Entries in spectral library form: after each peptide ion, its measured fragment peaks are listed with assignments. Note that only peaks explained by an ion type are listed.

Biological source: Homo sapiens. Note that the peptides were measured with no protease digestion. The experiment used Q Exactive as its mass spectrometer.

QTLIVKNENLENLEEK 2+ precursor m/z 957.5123
129.102 <6> = y(1)-H2O, 147.112 <8> = y(1), 212.103 <10> = b(2)-H2O, 230.113 <21> = b(2), 258.145 <10> = y(2)-H2O,
276.156 <15> = y(2), 325.187 <13> = b(3)-H2O, 326.174 <6> = b(3)-NH3, 343.197 <27> = b(3), 387.187 <5> = y(3)-H2O,
405.199 <10> = y(3), 438.273 <10> = b(4)-H2O, 439.257 <19> = b(4)-NH3, 456.282 <20> = b(4), 518.283 <8> = y(4),
537.339 <12> = b(5)-H2O, 538.328 <10> = b(5)-NH3, 555.352 <10> = b(5), 632.324 <12> = y(5), 761.368 <7> = y(6),
874.457 <12> = y(7), 909.499 <8> = b(8)-NH3, 926.518 <10> = b(8), 948.506 <31> = precursor-H2O^2, 988.499 <12> = y(8),
1117.547 <13> = y(9), 1213.570 <7> = y(10)-H2O, 1231.574 <68> = y(10), 1359.677 <100> = y(11), 1458.743 <78> = y(12),
1571.849 <13> = y(13), 1684.900 <8> = y(14)
Estimated probability: 99%

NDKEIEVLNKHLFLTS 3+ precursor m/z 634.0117
120.080 <48> = imm F, 171.077 <13> = b(3)-NH3^2, 189.087 <17> = y(2)-H2O, 207.097 <83> = y(2), 487.215 <34> = b(4),
600.294 <13> = b(5), 652.345 <14> = b(11)-NH3^2, 660.848 <16> = b(11)^2, 708.872 <14> = b(12)-NH3^2, 729.340 <87> = b(6),
782.425 <24> = b(13)-NH3^2, 828.414 <77> = b(7), 941.510 <16> = b(8), 959.525 <14> = y(8), 1302.678 <57> = b(11)-H2O,
1405.781 <52> = a(12), 1433.780 <93> = b(12), 1580.844 <100> = b(13), 1693.935 <48> = b(14)
Estimated probability: 99%

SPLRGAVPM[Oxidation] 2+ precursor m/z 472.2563
157.097 <1> = a(2), 166.053 <13> = y(1), 199.108 <15> = y(2)-CH4SO, 245.095 <1> = y(2)-H2O, 263.106 <79> = y(2),
362.175 <1> = y(3), 454.277 <2> = b(4), 554.341 <4> = a(6), 565.309 <1> = b(6)-NH3, 582.336 <15> = b(6),
594.372 <3> = internal-PLRGAV, 653.410 <63> = a(7), 681.403 <100> = b(7), 750.457 <1> = a(8), 759.421 <3> = y(7),
778.456 <2> = b(8)
Estimated probability: 99%

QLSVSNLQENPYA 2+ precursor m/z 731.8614
136.076 <13> = imm Y, 214.155 <16> = a(2), 226.082 <5> = internal-EN-H2O, 233.128 <61> = internal-PY-CO, 242.150 <16> = b(2),
244.092 <7> = internal-EN, 253.118 <23> = y(2), 258.108 <7> = internal-QE, 261.123 <40> = internal-PY, 311.172 <7> = b(3)-H2O,
312.155 <4> = b(3)-NH3, 329.184 <7> = b(3), 350.171 <100> = y(3), 372.151 <11> = internal-QEN, 375.166 <5> = internal-NPY,
410.239 <9> = b(4)-H2O, 411.223 <12> = b(4)-NH3, 443.226 <5> = internal-SNLQ, 464.213 <12> = y(4), 485.236 <6> = internal-NLQE,
498.258 <7> = b(5)-NH3, 611.314 <11> = b(6)-H2O, 612.302 <14> = b(6)-NH3, 629.326 <16> = b(6), 724.400 <13> = b(7)-H2O,
725.387 <37> = b(7)-NH3, 742.409 <19> = b(7), 852.456 <11> = b(8)-H2O, 853.448 <8> = b(8)-NH3, 870.470 <13> = b(8),
981.508 <16> = b(9)-H2O, 982.488 <11> = b(9)-NH3, 999.506 <16> = b(9), 1095.540 <18> = b(10)-H2O, 1096.532 <28> = b(10)-NH3,
1113.552 <35> = b(10), 1192.597 <8> = b(11)-H2O
Estimated probability: 99%

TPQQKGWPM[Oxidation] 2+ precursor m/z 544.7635
166.053 <24> = y(1), 171.113 <13> = a(2), 199.107 <21> = b(2), 226.119 <6> = internal-PQ, 263.106 <100> = y(2),
354.178 <6> = internal-PQQ, 455.227 <5> = b(4), 482.271 <4> = internal-PQQK, 512.761 <5> = precursor-CH4SO^2, 634.300 <9> = y(5),
640.339 <5> = b(6), 725.376 <20> = internal-PQQKGW, 745.336 <5> = y(6)-NH3, 762.357 <16> = y(6), 798.425 <17> = a(7),
808.408 <29> = b(7)-H2O, 826.420 <32> = b(7), 890.417 <12> = y(7), 923.471 <21> = b(8), 970.446 <11> = y(8)-NH3
Estimated probability: 99%